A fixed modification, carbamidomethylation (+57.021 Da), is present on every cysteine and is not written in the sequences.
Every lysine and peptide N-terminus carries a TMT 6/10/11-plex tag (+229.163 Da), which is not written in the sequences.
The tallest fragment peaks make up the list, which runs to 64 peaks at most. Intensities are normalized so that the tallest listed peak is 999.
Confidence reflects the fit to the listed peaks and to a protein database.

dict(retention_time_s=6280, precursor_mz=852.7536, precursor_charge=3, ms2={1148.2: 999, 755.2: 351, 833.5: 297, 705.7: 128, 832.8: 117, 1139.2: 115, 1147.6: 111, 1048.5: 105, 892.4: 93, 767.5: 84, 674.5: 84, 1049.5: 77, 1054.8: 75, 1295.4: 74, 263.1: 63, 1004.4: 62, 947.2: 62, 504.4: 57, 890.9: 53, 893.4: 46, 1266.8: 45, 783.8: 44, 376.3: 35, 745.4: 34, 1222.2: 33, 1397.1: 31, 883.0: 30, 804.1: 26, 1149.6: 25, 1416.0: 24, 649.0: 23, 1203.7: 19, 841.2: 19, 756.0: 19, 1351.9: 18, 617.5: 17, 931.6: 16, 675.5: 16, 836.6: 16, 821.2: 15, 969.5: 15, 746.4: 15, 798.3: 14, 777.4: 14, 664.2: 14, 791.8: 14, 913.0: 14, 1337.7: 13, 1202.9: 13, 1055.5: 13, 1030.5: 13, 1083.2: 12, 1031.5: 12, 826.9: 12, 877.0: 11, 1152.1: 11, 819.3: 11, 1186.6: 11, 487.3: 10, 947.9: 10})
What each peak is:
263.1	y2 +PM(ox)
892.4	y8
1048.5	y10 +GV
649.0	b10++
705.7	b11++ +L
755.2	b12++ +V
783.8	b13++ +G
832.8	b14++ +V
890.9	b15++ +D
947.2	b16++ +L
1004.4	b17++ +N
1054.8	b18++ +T
1147.6	y11 or b20++
893.4	y8 iso1
1049.5	y10 iso1
Likeliest peptide: IQAEHSESGQLVGVDLNTGEPM(ox) [98%]
Mods: oxidation on M22 | Molecular formula: C104[13C]4H175N28[15N]O40S | Precursor error: +0.5 ppm | Matched intensity: 37% | Protein: T-complex protein 1 subunit zeta (CCT6A, P40227) | Organism: Homo sapiens | Neutral mass: 2555.239 Da | Order not shown by the fragments: I1-Q10, G19-E20, P21-M22

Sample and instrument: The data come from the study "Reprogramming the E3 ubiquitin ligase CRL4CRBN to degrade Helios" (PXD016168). Origin (species): Homo sapiens. Sample conditions: run type: fraction series; strain: Jurkat; material: cells; health: T-cell acute lymphoblastic leukemia cell line; time: 4 hours; tmt channels: vehicle (DMSO) x3, ALV1 1 µM, ALV2 1 µM; fraction: 24. Proteins were proteolysed with trypsin. Mass spectrometer Orbitrap Fusion Lumos, fragmentation CID. Fragments were measured at unit resolution, so match them within 0.5 m/z.